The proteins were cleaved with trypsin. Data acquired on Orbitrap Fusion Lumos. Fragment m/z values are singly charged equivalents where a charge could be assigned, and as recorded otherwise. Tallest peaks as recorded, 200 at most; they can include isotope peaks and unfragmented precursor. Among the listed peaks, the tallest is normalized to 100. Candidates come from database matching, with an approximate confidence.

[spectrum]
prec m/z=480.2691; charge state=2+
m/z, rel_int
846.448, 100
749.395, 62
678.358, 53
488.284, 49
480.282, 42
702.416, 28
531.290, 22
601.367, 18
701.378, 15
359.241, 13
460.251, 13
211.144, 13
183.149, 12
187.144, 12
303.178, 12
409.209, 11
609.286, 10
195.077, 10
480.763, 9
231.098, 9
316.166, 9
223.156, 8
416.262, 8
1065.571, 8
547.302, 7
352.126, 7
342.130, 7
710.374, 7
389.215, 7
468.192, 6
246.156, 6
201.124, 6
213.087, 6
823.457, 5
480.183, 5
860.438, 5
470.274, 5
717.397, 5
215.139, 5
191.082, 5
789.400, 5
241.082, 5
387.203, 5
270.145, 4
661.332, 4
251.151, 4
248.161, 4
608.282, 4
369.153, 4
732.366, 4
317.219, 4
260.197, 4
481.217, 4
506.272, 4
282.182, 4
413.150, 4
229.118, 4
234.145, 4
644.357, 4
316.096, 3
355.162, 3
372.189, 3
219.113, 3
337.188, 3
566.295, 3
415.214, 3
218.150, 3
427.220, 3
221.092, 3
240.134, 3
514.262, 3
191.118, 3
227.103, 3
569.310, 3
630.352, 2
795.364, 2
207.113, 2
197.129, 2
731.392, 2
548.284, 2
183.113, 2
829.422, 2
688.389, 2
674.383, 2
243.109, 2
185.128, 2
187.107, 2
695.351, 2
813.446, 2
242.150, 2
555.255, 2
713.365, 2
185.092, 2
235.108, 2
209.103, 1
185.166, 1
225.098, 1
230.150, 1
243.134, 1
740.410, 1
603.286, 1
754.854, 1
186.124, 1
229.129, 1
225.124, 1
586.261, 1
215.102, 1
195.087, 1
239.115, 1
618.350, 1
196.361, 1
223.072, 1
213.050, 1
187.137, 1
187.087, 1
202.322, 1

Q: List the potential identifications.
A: LPAFAANQK [99%]

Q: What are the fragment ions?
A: y(3) 389.22; y(4) 460.25; y(5) 531.29; y(6) 678.36; y(7) 749.40; y(8) 846.45; b(2) 211.14; b(3) 282.18; y(3)-NH3 372.19; y(5)-NH3 514.26; y(6)-NH3 661.33; y(7)-NH3 732.37; y(8)-NH3 829.42; y(8)-NH3^2 415.21; a(2) 183.15; int. AF-CO 191.12; int. AF 219.11; int. NQ 243.11; int. PAF 316.17; int. PAFA 387.20

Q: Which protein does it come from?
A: Myosin-4 (MYO4, P32492), residues 1196 to 1204.

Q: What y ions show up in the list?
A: y3, y4, y5, y6, y7 and y8.

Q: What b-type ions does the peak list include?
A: b2 and b3.

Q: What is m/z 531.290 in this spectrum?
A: That peak, m/z 531.290, is y(5): the last 5 residues (AANQK), charge 1+.